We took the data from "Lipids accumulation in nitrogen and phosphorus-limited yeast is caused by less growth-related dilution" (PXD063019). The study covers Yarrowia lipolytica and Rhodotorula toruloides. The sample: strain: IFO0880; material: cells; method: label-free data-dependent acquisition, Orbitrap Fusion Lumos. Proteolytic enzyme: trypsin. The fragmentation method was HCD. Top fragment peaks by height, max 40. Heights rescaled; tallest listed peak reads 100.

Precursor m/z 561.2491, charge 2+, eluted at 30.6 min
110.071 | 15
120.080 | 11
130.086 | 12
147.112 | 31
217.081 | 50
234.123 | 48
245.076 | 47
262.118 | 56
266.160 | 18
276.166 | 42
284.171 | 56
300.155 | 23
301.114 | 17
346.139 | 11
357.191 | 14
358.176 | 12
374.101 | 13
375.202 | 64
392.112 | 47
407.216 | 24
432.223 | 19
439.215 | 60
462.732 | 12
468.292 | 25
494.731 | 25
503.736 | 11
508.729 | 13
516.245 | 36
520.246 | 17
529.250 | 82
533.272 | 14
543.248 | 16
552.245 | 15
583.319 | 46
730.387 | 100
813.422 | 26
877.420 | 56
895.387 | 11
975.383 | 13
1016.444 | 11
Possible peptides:
1. DEM[Oxidation]FDAIHK (confidence 0.99)
PTMs: oxidation on M3
Chemical formula: C48H72N12O17S
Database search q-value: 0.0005
Stretches of unproven order: A6-I7
Interpreted peaks: 110.071 = Imm-H | 120.080 = Imm-F | 130.086 = y1-NH3 | 147.112 = y1 | 217.081 = a2 | 245.076 = b2 | 266.160 = y2-H2O | 284.171 = y2 | 300.155 = int DAI | 374.101 = b3-H2O | 392.112 = b3 | 407.216 = y7-CH4SO(2+) | 439.215 = y7(2+) | 468.292 = y4 | 494.731 = y8-H2O(2+) | 503.736 = y8(2+) | 529.250 = p-CH4SO(2+) | 552.245 = p-H2O(2+) | 583.319 = y5 | 730.387 = y6 | 813.422 = y7-CH4SO | 877.420 = y7 | 975.383 = b8